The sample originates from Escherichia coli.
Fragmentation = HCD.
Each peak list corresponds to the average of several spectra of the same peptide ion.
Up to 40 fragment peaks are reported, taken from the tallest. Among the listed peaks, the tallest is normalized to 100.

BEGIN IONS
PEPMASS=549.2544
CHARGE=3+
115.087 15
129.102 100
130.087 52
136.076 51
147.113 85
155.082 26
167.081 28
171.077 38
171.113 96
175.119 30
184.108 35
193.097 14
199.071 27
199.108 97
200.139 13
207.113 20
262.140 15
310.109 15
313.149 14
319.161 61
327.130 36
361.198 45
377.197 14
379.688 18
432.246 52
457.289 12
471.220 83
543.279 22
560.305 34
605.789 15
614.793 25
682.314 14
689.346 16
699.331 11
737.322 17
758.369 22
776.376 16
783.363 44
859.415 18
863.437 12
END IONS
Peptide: TPNPGNTM[+57.0215]SEQLGDK
Match probability: 99%
Formula: C66H108N20O27S
Backbone bonds with an ion: 10 of 14
Protein: ATP-dependent zinc metalloprotease FtsH (ftsH, P0AAI3)
Protein positions: 630-644
Taxon: Escherichia coli
Stretches of unproven order: T1-P2, P4-T7
Peaks accounted for: y1 = 147.11; y2 = 262.14; y3 = 319.16; y4 = 432.25; y5 = 560.31; y6 = 689.35; y7 = 776.38; b2 = 199.11; b3 = 313.15; b7 = 682.31; y1-H2O = 129.10; y1-NH3 = 130.09; y5-NH3 = 543.28; y7-H2O = 758.37; y7-H2O++ = 379.69; a2 = 171.11; internal-PG = 155.08